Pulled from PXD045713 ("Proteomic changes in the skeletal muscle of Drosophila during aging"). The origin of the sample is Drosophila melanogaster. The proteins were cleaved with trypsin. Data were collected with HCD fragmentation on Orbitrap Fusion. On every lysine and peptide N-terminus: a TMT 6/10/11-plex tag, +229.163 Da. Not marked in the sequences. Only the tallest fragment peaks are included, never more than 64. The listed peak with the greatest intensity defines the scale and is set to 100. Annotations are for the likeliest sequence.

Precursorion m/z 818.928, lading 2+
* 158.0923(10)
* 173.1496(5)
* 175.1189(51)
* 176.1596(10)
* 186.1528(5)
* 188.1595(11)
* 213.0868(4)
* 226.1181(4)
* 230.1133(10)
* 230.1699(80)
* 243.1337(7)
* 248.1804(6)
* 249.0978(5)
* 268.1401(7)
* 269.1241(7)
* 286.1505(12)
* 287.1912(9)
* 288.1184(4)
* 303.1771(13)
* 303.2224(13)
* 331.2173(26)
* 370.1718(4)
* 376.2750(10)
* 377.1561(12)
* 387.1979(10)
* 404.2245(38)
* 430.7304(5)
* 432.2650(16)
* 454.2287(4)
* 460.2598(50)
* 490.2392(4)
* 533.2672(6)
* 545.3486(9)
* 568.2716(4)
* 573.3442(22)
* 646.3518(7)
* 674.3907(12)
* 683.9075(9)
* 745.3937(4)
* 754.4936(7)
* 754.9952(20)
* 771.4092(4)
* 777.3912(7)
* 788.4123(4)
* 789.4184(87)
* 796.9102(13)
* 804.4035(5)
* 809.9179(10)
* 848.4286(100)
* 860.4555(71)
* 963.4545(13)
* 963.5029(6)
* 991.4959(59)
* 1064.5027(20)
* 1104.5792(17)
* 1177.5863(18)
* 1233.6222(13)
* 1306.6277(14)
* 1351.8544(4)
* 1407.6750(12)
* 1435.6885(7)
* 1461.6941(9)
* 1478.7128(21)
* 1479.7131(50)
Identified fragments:
158.0923 → y1-NH3
175.1189 → y1
230.1133 → TQ internal
230.1699 → cleaved tag
243.1337 → EL internal
286.1505 → y2-NH3
288.1184 → TDA internal
303.1771 → y2
303.2224 → a1
331.2173 → b1
387.1979 → y3-NH3
404.2245 → y3
432.2650 → a2
460.2598 → b2
533.2672 → y4
545.3486 → a3
573.3442 → b3
646.3518 → y5
674.3907 → b4
771.4092 → b5-H2O
777.3912 → y6
789.4184 → b5
809.9179 → precursor-H2O^2+
848.4286 → y7
860.4555 → b6
963.4545 → y8
963.5029 → a7
991.4959 → b7
1064.5027 → y9
1104.5792 → b8
1177.5863 → y10
1233.6222 → b9
1306.6277 → y11
Sequence: TELTDAMLETQR (confidence 0.99)
Bond coverage: 11 of 11; From protein: Enhancer of mRNA-decapping protein 4 homolog (Ge-1, Q9VKK1); Residues: 1162-1173; Taxon: Drosophila melanogaster; Observed mass: 1635.841 Da; Order not shown by the fragments: none